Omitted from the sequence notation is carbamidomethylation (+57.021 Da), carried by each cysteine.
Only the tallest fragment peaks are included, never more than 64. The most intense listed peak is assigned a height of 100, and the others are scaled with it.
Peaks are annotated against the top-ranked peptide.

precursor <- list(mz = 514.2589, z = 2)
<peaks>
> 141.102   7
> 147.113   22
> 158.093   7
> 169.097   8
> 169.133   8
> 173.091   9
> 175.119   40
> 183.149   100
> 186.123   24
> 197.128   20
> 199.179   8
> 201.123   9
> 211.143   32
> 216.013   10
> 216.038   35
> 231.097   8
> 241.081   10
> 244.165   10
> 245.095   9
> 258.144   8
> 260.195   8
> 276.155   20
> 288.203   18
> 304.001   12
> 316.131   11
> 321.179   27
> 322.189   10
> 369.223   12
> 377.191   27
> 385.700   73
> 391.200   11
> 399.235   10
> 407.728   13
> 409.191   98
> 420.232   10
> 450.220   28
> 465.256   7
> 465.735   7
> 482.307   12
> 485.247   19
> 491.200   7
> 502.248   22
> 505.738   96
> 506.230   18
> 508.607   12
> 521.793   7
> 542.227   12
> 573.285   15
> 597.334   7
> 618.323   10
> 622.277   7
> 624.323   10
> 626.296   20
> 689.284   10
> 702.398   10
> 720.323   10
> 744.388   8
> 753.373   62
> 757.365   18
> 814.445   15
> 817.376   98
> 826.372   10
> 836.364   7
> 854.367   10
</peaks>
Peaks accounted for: 147.113 [y1 +K]; 276.155 [y2 +E]; 502.248 [y4 +PE]; 573.285 [y5 +A]; 720.323 [y6 +M[Oxidation]]; 817.376 [y7 +P]; 409.191 [y7++]; 465.735 [y8++ +L]; 211.143 [b2 +PL]; 258.144 [y2-H2O]; 753.373 [y7-CH4SO]; 377.191 [y7-CH4SO++]; 183.149 [a2]; 316.131 [int(PM[Oxidation]A)]; 542.227 [int(PM[Oxidation]APE)]
Peptide candidates:
#1 PLPM[Oxidation]APEEK: very high
Molecular formula: C45H74N10O15S | Theoretical neutral mass: 1026.5056 Da | Precursor mass error: -2.3 ppm | Intensity explained: 41% | Bonds covered: 7 of 8 | Source protein: Serine/threonine-protein kinase PAK 3 (PAK3, A0A3Q1LSY0) | Residues: 34-42 | Measured neutral mass: 1026.503 Da

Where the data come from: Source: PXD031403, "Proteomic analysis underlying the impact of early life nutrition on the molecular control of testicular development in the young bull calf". Sample from Bos taurus. Sample details: material: testes parenchyma. The digestion used trypsin. Instrument: Q Exactive (fragmentation by HCD).